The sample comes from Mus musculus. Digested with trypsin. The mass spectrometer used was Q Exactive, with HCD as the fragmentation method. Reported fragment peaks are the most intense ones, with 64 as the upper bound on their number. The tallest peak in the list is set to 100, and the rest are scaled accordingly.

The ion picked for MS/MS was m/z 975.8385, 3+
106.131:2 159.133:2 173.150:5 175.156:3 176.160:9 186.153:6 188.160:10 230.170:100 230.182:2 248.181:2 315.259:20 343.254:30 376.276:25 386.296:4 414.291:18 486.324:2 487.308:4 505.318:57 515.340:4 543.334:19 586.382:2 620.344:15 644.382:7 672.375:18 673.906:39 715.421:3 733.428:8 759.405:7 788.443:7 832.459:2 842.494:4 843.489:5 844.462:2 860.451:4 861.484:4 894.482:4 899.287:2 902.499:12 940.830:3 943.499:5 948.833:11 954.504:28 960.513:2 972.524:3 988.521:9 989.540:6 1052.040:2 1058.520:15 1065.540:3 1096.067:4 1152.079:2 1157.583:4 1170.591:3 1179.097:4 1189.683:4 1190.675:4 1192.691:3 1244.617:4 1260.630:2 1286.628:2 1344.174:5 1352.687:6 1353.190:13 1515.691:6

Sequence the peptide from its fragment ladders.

Precursor (3+) at m/z 975.8385: neutral mass 2924.494 Da.

y ions in order from the C-terminus, measured from water plus a proton (19.018):
y1 376.276: +357.258 = K(+229.16)
y2 505.318: +129.042 = E
y3 620.344: +115.026 = D
y4 733.428: +113.084 = L/I
y5 861.484: +128.056 = Q
y6 989.540: +128.056 = Q
Delta mass, final y ion to intact peptide (MH+): 1935.96 = residues left unassigned

Series: b; read from: N-terminus; start: a proton (1.007):
b1 343.254: +342.247 = L/I with the terminal +229.16
b2 414.291: +71.037 = A
b3 543.334: +129.043 = a mass that would fit E
b4 672.375: +129.041 = E
b5 759.405: +87.030 = S
b6 860.451: +101.046 = T

Given the precursor mass, the b ion at 860.451 and the y ion at 989.540 break bonds that are 1076.52 apart: residues left unassigned

What the steps support is [+229.1629]-LA[129.043]EST[1076.52]QQLDEK[+229.1629]; they leave the rest open. Each L may be isoleucine.

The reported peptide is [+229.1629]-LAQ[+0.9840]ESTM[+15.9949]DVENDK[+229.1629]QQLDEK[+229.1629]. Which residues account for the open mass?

Q[+0.9840] accounts for the 129.043 gap (calc. 129.043).
M[+15.9949]DVENDK[+229.1629] accounts for the 1076.52 gap (calc. 1076.501).
Whole peptide: calculated 2924.489 Da, measured 2924.494.

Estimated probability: 99%
Interpreted peaks:
376.276 y1 +K[+229.1629]
505.318 y2 +E
620.344 y3 +D
733.428 y4 +L
861.484 y5 +Q
989.540 y6 +Q
673.906 y7++ +K[+229.1629]
788.443 y9++ +ND
902.499 y11++ +VE
343.254 b1 +[+229.1629]-L
414.291 b2 +A
543.334 b3 +Q[+0.9840]
672.375 b4 +E
759.405 b5 +S
860.451 b6 +T
487.308 y2-H2O
715.421 y4-H2O
844.462 y5-NH3
972.524 y6-NH3
943.499 b7-CH4SO
1058.520 b8-CH4SO
1157.583 b9-CH4SO
1286.628 b10-CH4SO
315.259 a1
386.296 a2
515.340 a3
644.382 a4
832.459 a6
954.504 p-CH4SO+++
486.324 K[+229.1629]Q internal
230.170 intact tag